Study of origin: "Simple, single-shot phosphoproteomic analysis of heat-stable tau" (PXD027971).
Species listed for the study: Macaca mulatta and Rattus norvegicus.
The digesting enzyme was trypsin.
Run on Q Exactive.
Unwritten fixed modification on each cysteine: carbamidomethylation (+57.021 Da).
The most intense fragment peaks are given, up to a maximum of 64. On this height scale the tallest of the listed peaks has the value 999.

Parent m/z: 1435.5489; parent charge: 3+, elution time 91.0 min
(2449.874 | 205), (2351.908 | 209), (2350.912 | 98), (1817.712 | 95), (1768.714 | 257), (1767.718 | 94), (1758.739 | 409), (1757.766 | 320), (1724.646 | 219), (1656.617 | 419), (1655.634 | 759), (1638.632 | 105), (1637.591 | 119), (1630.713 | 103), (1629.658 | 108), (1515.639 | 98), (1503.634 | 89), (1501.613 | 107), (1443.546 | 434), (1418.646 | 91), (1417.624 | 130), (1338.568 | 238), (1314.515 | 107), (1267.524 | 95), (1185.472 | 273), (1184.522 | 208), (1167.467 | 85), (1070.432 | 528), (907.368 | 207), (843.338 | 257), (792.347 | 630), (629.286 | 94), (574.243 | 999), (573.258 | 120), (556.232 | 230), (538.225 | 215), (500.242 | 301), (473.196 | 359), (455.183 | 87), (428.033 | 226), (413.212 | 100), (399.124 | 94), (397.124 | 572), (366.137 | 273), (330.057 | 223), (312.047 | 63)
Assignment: DN[+0.9840]GGKTPGDFNY[+79.9663]AY[+79.9663]QKPESTTESPDEEDYDYESHEK with an M+1 precursor [more likely than not, 70%]; alternatively DNGGKTPGDFNY[+79.9663]AYQKPESTTES[+79.9663]PDEEDYDYESHEK with an M+2 precursor [less likely, 5%]
Neutral mass: 4303.625 Da (M+1 peak)
Identified fragments (best match):
y3	413.212
y4	500.242
y5	629.286
y6	792.347
y7	907.368
y8	1070.432
y9	1185.472
y10	1314.515
y11	1443.546
y13	1655.634
b5	473.196
b6	574.243
b9	843.338
y9-H2O	1167.467
y13-H2O	1637.591
y14-H2O	1724.646
b5-H2O	455.183
b6-H2O	556.232